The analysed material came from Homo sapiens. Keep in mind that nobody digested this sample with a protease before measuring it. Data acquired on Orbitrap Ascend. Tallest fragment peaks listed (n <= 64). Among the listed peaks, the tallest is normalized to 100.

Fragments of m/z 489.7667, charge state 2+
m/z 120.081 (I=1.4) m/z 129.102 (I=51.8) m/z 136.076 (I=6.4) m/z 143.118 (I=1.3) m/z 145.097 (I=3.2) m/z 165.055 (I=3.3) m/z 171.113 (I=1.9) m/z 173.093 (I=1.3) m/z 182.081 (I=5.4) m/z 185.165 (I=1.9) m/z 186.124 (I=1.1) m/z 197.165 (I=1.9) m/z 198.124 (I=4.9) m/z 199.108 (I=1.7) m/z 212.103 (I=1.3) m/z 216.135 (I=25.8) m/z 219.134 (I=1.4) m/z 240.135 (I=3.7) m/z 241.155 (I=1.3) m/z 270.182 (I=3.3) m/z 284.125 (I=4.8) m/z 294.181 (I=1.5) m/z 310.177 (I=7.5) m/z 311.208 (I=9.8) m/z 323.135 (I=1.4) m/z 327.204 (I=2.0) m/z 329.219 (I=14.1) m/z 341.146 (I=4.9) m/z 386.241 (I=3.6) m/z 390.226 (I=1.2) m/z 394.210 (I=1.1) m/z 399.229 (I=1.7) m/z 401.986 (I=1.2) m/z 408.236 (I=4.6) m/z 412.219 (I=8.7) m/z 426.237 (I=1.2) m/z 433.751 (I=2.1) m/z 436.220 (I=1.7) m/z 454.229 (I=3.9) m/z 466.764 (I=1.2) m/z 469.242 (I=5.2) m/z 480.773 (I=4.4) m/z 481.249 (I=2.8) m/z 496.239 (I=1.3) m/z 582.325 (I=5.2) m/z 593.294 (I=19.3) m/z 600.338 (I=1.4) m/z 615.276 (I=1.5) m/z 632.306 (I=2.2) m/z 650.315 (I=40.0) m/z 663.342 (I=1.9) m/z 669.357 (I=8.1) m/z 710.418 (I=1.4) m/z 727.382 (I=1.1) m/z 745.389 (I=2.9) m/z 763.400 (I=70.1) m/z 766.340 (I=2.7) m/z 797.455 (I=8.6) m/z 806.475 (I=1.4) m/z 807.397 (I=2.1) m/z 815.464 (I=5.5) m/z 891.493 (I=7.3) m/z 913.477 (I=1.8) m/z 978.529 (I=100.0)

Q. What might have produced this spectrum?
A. SKLGPGEKY
Assignment confidence: very strong, 99%

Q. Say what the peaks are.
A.
136.076  immonium Y
143.118  internal-LG-CO
171.113  internal-LG
182.081  y(1)
198.124  b(2)-H2O
199.108  b(2)-NH3
212.103  internal-GPG
216.135  b(2)
284.125  internal-PGE
310.177  y(2)
311.208  b(3)-H2O
329.219  b(3)
341.146  internal-GPGE
386.241  b(4)
390.226  b(8)-H2O 2+
399.229  b(8) 2+
412.219  internal-PGEK
481.249  p-NH3 2+
496.239  y(4)
593.294  y(5)
632.306  y(6)-H2O
650.315  y(6)
669.357  b(7)
745.389  y(7)-H2O
763.400  y(7)
797.455  b(8)
891.493  y(8)
978.529  p